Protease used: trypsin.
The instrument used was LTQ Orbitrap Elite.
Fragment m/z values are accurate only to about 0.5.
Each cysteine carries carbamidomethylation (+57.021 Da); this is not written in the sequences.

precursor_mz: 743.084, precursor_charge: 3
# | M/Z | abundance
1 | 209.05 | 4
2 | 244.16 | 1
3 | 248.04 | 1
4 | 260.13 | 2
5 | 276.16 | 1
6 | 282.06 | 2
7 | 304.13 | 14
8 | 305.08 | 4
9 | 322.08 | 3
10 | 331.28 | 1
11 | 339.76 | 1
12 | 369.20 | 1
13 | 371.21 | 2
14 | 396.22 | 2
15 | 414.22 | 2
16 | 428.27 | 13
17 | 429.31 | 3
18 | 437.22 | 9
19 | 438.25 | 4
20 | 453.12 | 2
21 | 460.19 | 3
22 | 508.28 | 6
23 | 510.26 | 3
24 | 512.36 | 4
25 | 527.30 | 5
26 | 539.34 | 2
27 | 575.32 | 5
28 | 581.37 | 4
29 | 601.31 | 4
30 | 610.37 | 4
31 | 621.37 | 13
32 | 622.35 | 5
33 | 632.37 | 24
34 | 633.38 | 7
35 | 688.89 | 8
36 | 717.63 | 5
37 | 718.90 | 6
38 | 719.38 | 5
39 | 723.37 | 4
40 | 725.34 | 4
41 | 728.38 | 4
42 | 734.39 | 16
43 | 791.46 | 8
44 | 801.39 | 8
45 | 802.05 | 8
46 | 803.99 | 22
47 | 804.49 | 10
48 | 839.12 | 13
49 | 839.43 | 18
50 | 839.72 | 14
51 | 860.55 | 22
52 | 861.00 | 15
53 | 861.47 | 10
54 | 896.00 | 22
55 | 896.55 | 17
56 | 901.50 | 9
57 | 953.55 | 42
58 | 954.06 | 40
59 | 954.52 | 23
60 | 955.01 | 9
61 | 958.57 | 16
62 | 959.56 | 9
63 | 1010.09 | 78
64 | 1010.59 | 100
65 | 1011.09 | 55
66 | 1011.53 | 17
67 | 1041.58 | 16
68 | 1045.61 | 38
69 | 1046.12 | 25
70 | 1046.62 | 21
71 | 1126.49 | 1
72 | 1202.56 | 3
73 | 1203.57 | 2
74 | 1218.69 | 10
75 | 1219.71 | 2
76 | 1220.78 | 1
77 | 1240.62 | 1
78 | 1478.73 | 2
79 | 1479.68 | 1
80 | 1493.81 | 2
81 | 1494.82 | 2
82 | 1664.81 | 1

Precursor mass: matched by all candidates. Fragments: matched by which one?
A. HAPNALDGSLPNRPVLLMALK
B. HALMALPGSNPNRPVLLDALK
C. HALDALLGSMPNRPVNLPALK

It's C: HALDALLGSMPNRPVNLPALK. Matched b and y ions by option: 8 for A, 16 for B and 23 for C.

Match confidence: 0.99
Peak annotations: 428.27 -> y4, 1218.69 -> y11, 718.90 -> y13 2+ +SM, 1493.81 -> y14 +G, 803.99 -> y15 2+ +L, 861.00 -> y16 2+ +L, 896.00 -> y17 2+ +A, 953.55 -> y18 2+ +D, 1010.09 -> y19 2+ +L, 1045.61 -> y20 2+ +A, 209.05 -> b2 +HA, 322.08 -> b3 +L, 437.22 -> b4 +D, 508.28 -> b5 +A, 621.37 -> b6 +L, 734.39 -> b7 +L, 791.46 -> b8 +G, 396.22 -> b8 2+, 688.89 -> b13 2+, 304.13 -> b3-H2O, 1202.56 -> b12-H2O, 728.38 -> b14-H2O 2+, 429.31 -> y4 M+1, 622.35 -> b6 M+1, 1219.71 -> y11 M+1, 1494.82 -> y14 M+1